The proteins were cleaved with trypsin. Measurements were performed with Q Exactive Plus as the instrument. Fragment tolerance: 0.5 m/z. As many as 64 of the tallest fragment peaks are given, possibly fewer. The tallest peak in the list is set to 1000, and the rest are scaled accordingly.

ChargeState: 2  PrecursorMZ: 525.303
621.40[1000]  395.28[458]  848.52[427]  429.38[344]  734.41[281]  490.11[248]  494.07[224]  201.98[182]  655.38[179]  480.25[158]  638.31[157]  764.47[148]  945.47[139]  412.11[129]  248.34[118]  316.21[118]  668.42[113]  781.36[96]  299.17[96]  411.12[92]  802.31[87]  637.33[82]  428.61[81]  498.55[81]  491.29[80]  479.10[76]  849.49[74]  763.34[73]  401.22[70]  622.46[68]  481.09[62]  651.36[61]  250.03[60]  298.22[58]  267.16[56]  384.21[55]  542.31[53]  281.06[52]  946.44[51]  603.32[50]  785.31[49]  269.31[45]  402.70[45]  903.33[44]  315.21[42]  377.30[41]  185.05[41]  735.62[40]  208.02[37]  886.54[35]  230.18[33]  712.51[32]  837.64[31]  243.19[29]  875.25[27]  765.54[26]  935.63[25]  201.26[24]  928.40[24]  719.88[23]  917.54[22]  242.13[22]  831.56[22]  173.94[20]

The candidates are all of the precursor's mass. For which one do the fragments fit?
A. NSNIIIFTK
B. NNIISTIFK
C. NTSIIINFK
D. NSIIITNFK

(A)
Ion matches (b and y): 13 for A, 5 for B, 2 for C and 8 for D.

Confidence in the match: 99%
What each peak is: 248.34 is y2+ +TK | 395.28 is y3+ +F | 621.40 is y5+ +II | 734.41 is y6+ +I | 848.52 is y7+ +N | 935.63 is y8+ +S | 201.98 is b2+ +NS | 316.21 is b3+ +N | 429.38 is b4+ +I | 542.31 is b5+ +I | 655.38 is b6+ +I | 802.31 is b7+ +F | 230.18 is y2-H2O+ | 377.30 is y3-H2O+ | 603.32 is y5-H2O+ | 831.56 is y7-NH3+ | 917.54 is y8-H2O+ | 185.05 is b2-NH3+ | 298.22 is b3-H2O+ | 299.17 is b3-NH3+ | 411.12 is b4-H2O+ | 412.11 is b4-NH3+ | 637.33 is b6-H2O+ | 638.31 is b6-NH3+ | 886.54 is b8-NH3+ | 173.94 is a2+ | 401.22 is a4+ | 622.46 is y5+ isotope | 849.49 is y7+ isotope